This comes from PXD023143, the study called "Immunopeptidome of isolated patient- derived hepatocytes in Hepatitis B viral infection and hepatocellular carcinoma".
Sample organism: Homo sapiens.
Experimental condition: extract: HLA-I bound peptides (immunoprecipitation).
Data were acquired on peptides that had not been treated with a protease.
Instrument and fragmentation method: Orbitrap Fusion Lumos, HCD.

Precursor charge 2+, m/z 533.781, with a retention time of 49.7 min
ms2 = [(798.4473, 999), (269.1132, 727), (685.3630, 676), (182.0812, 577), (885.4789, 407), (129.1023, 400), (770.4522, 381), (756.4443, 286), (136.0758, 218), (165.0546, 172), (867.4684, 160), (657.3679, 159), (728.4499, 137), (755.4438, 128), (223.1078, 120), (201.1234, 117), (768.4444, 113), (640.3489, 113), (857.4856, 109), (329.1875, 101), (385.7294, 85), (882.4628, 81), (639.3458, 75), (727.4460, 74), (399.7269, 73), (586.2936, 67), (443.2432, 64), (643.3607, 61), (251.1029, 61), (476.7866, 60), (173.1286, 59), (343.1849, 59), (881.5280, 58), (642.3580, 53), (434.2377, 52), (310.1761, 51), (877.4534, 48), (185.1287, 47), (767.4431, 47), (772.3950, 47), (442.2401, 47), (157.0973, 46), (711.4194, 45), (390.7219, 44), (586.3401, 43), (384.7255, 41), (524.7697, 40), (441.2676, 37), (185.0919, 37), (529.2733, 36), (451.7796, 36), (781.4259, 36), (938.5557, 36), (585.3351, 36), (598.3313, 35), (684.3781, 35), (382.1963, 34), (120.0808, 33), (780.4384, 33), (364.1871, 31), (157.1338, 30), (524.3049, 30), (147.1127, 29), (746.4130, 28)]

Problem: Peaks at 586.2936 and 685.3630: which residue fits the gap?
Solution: The two peaks differ by 99.0694; this matches valine (V), residue mass 99.0684.

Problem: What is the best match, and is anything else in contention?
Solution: SPTRSGVLSY
Estimated confidence: confident, 99%

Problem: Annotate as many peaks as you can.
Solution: b8 798.4473 | y2 269.1132 | b7 685.3630 | y1 182.0812 | b9 885.4789 | a8 770.4522 | imm. Y 136.0758 | b9-H2O 867.4684 | a7 657.3679 | int LS 201.1234 | a9 857.4856 | y8 882.4628 | b8²⁺ 399.7269 | b6 586.2936 | b9²⁺ 443.2432 | y2-H2O 251.1029 | int LS-CO 173.1286 | b7²⁺ 343.1849 | b9-H2O²⁺ 434.2377 | b4 442.2401 | a2 157.0973 | b8-H2O²⁺ 390.7219 | prec-H2O²⁺ 524.7697 | b2 185.0919 | b5 529.2733 | y7 781.4259 | int PTRSGV 598.3313 | y3 382.1963 | b8-H2O 780.4384 | y3-H2O 364.1871

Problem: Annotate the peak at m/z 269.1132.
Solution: At m/z 269.1132: y2, corresponding to the last 2 residues (SY), charge 1+.

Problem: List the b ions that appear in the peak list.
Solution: b2, b4, b5, b6, b7, b8 and b9.